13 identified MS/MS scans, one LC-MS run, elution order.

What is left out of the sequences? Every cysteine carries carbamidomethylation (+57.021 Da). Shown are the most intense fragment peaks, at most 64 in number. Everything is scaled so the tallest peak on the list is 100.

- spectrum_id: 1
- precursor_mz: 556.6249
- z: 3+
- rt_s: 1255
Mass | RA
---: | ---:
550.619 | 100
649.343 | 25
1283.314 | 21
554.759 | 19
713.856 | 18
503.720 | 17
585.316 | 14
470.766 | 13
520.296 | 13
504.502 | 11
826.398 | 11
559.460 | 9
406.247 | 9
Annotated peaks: 406.247 y8++, 470.766 y9++ +E, 520.296 y10++ +V, 649.343 y12++ +EE, 713.856 y13++ +E, 550.619 prec-H2O+++
Putative IDs:
* QLEEEVEVRGPPASK | 0.90
Theoretical neutral mass: 1666.8526 Da
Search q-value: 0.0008
Measured neutral mass: 1666.853 Da

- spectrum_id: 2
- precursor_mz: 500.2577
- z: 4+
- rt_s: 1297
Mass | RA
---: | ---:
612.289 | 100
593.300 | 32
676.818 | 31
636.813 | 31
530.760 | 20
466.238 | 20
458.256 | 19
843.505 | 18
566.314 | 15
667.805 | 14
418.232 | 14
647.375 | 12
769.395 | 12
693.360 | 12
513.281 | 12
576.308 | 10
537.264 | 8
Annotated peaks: 466.238 y8++, 530.760 y9++ +E, 612.289 y10++ +Y, 676.818 y11++ +E, 667.805 y11-H2O++
Putative IDs:
* LKYQLEYEQNRDVGSR | 0.90
Theoretical neutral mass: 1996.9967 Da
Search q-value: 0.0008
Measured neutral mass: 1997.002 Da

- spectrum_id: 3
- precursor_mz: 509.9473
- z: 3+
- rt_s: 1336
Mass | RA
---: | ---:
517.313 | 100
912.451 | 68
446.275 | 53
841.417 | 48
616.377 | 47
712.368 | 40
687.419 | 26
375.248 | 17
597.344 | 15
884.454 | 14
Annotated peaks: 446.275 y4+, 517.313 y5+ +A, 616.377 y6+ +V, 687.419 y7+ +A, 597.344 b6+, 712.368 b7+ +D, 841.417 b8+ +E, 912.451 b9+ +A, 884.454 a9+
Putative IDs:
* GRVVGQDEAVAAISR | 0.90
Theoretical neutral mass: 1526.8165 Da
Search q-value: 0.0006
Measured neutral mass: 1526.820 Da

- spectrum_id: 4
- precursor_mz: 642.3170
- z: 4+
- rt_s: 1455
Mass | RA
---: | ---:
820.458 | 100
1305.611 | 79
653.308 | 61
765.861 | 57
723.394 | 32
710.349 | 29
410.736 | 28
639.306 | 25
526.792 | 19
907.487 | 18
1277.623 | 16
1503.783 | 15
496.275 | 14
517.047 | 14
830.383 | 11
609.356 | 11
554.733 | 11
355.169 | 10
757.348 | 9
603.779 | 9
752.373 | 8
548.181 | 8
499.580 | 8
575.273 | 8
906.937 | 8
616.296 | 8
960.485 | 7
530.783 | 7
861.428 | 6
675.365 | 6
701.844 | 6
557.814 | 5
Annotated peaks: 496.275 y4+, 609.356 y5+ +I, 723.394 y6+ +N, 820.458 y7+ +P, 410.736 y7++, 907.487 y8+ +S, 603.779 b10++, 1305.611 b11+ +V, 653.308 b11++, 701.844 b12++ +P, 765.861 b13++ +Q, 830.383 b14++ +E, 757.348 b13-NH3++
Putative IDs:
* SEENFKREDAVPQESPNISYVK | 0.90
Theoretical neutral mass: 2565.2347 Da
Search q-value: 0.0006
Measured neutral mass: 2565.239 Da

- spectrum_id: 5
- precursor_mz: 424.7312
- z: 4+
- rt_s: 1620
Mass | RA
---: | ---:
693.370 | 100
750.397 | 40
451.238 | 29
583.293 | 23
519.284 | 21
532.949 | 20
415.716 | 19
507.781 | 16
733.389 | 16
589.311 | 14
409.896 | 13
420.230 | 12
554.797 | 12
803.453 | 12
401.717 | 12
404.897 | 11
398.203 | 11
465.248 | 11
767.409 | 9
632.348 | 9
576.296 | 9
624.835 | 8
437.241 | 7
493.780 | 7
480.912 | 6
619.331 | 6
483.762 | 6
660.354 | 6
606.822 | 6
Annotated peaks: 420.230 y4+, 583.293 y5+ +Y, 767.409 y7+ +AI, 693.370 y12++, 750.397 y13++ +N, 532.949 y14+++ +P, 465.248 b8++, 619.331 internal-PDRIH
Putative IDs:
* VPNPDRIHAIYAAMK | 0.90
Theoretical neutral mass: 1694.8926 Da
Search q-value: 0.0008
Measured neutral mass: 1694.896 Da

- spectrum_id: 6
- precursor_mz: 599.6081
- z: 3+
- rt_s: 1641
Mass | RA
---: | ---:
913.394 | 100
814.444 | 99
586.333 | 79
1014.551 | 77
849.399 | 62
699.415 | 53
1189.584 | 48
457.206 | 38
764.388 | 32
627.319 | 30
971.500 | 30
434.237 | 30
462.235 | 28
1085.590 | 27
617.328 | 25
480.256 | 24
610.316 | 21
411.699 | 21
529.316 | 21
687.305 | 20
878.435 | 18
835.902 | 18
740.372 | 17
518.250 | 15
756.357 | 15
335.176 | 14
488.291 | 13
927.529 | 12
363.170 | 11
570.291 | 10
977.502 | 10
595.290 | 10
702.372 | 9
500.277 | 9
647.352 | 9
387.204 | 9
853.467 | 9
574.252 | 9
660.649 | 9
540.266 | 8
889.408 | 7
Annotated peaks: 540.266 y4+, 687.305 y5+ +M[+15.9949], 913.394 y7+ +PE, 457.206 y7++, 627.319 b6+, 756.357 b7+ +E, 849.399 y7-CH4SO+, 363.170 b4-H2O+, 462.235 b5-H2O+, 570.291 internal-PPVFE
Putative IDs:
* EGPPVFEQPEM[+15.9949]TYEK | 0.90
Theoretical neutral mass: 1795.7975 Da
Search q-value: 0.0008
Measured neutral mass: 1795.802 Da

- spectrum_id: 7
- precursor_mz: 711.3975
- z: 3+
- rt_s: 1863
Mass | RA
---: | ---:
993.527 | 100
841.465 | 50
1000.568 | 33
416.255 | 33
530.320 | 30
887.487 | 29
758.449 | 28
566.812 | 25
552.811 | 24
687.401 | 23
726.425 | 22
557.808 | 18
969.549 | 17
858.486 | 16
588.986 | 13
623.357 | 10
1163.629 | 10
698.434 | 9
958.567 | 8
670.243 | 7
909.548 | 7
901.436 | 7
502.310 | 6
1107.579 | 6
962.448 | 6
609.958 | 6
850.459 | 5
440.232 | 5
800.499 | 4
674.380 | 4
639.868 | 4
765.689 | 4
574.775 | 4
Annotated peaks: 416.255 y4+, 687.401 y7+ +GTL, 758.449 y8+ +A, 887.487 y9+ +E, 1000.568 y10+ +L, 1163.629 y11+ +Y, 858.486 y16++, 726.425 b6+, 841.465 b7+ +D, 969.549 b8+ +K, 566.812 b9++ +Y, 623.357 b10++ +L, 993.527 b18++, 557.808 b9-H2O++, 850.459 b15-NH3++, 698.434 a6+
Putative IDs:
* RPYIPVDKYLEAGTLPTAK | 0.99
Theoretical neutral mass: 2131.1677 Da
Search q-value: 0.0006
Measured neutral mass: 2131.171 Da

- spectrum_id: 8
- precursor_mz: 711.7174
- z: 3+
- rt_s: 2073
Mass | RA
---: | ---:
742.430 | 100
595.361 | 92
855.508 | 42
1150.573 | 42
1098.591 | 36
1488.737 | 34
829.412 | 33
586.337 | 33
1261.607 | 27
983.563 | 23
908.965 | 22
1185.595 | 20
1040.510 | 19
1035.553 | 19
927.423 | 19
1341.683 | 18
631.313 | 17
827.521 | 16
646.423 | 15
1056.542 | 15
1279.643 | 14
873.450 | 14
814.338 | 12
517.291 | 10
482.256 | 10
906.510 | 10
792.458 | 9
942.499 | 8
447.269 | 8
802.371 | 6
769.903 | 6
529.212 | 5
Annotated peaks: 517.291 y5+, 792.458 y7+ +FK, 906.510 y8+ +N, 1035.553 y9+ +E, 1150.573 y10+ +D, 769.903 y13++ +FLQ, 595.361 b5+, 742.430 b6+ +F, 855.508 b7+ +L, 983.563 b8+ +Q, 1098.591 b9+ +D, 1341.683 b11+ +EN, 1488.737 b12+ +F, 873.450 b14++ +KE, 908.965 b15++ +A, 1261.607 y11-NH3+, 631.313 y11-NH3++
Putative IDs:
* RIPLDFLQDENFKEAVAK | 0.99
Theoretical neutral mass: 2132.1266 Da
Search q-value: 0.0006
Measured neutral mass: 2132.130 Da

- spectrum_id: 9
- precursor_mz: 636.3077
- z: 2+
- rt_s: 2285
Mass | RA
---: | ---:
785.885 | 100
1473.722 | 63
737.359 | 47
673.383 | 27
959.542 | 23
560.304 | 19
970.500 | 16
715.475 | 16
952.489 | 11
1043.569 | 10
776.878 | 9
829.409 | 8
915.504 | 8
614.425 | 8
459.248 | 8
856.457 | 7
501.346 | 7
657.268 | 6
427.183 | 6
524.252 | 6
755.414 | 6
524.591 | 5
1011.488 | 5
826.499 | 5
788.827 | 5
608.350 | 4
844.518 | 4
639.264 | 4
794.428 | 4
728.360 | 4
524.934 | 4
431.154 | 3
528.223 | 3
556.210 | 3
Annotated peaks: 608.350 y5+, 755.414 y6+ +F, 856.457 y7+ +T, 970.500 y8+ +N, 952.489 y8-H2O+
Putative IDs:
* DWNTFGQYLK | 0.90
Theoretical neutral mass: 1270.5982 Da
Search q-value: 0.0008
Measured neutral mass: 1270.601 Da

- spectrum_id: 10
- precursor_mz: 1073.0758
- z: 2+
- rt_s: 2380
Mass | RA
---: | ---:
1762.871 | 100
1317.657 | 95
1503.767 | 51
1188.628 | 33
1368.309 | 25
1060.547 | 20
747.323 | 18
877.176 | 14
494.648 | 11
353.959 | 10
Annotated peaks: 1060.547 y9+, 1188.628 y10+ +Q, 1317.657 y11+ +E, 1503.767 y13+ +SV, 1762.871 y16+ +GTT
Putative IDs:
* AVLVGTTSVEQSDELSQLLR | 0.90
Theoretical neutral mass: 2144.1325 Da
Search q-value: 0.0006
Measured neutral mass: 2144.137 Da

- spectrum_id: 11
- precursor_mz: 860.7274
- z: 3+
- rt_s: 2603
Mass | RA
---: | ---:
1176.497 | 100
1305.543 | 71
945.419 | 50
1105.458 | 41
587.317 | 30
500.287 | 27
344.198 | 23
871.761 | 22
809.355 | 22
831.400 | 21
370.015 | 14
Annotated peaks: 500.287 y4+, 587.317 y5+ +S, 831.400 y7+ +DE, 945.419 y8+ +N, 1105.458 y9+ +C, 1176.497 y10+ +A, 1305.543 y11+ +E, 344.198 internal-PFV
Putative IDs:
* YYDTYLPFVLEACNDESPEVR | 0.90
Theoretical neutral mass: 2579.1526 Da
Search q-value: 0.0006
Measured neutral mass: 2579.160 Da

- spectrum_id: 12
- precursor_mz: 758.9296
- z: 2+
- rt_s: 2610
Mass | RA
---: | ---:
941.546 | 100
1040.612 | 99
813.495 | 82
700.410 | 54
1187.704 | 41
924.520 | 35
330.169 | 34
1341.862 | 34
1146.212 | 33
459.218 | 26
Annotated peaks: 700.410 y6+, 813.495 y7+ +L, 941.546 y8+ +Q, 1040.612 y9+ +V, 1187.704 y10+ +F, 330.169 b3+ +DLT, 924.520 y8-NH3+, 459.218 b4-H2O+
Putative IDs:
* DLTFVQLNQLIGR | 0.90
Theoretical neutral mass: 1515.8409 Da
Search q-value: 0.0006
Measured neutral mass: 1515.845 Da

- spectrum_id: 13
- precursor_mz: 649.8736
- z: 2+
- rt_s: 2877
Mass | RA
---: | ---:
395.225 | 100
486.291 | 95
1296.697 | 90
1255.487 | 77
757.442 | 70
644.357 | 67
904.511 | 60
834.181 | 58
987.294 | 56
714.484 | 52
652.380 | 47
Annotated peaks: 486.291 y4+, 644.357 y6+ +SA, 757.442 y7+ +L, 904.511 y8+ +F, 395.225 b4+
Putative IDs:
* [-17.0265]-QIVAFLSAPLEK | 0.90
Theoretical neutral mass: 1297.7282 Da
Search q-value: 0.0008
Measured neutral mass: 1297.733 Da

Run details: The biological material was derived from Arabidopsis thaliana. Proteolysis was carried out with trypsin. The instrument was Q Exactive.